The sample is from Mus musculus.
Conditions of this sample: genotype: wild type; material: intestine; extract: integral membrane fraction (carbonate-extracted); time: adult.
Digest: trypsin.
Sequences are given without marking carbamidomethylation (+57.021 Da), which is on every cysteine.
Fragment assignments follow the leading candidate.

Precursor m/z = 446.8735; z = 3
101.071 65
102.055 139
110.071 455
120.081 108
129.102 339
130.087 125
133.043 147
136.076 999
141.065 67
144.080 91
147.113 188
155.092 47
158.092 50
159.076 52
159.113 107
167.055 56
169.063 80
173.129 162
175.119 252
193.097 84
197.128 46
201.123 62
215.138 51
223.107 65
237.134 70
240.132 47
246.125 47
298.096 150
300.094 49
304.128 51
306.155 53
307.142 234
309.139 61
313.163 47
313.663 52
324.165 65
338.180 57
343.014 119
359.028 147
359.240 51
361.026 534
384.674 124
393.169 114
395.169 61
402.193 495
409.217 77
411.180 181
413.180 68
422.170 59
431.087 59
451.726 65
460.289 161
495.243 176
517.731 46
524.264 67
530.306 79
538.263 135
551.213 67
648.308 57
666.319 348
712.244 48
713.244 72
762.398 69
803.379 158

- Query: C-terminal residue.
  Arginine, R.

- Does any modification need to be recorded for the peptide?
  None to report.

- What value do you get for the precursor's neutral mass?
  A neutral mass of 1337.599 Da follows from (m/z − 1.00728) × 3.

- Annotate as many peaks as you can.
  immonium Q	101.071
a1	102.055
immonium H	110.071
immonium Y	136.076
y1-NH3	158.092
a2	159.076
b2-H2O	169.063
y1	175.119
internal-VH	237.134
internal-SVH-H2O	306.155
internal-SVH	324.165
y2	338.180
internal-HQE	395.169
y6 2+	402.193
y3	409.217
y7 2+	451.726
y8 2+	495.243
y4	538.263
y5-H2O	648.308
y5	666.319
y6	803.379

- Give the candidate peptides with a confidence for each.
  EGYSVHQEAYR
Est. probability: 99%
Another precursor seems to contribute: HCLLTCEDCK (3+), giving y1 147.113, b2 298.096, y2 307.142, b3 411.180, y3 422.170, b4 524.264, y4 551.213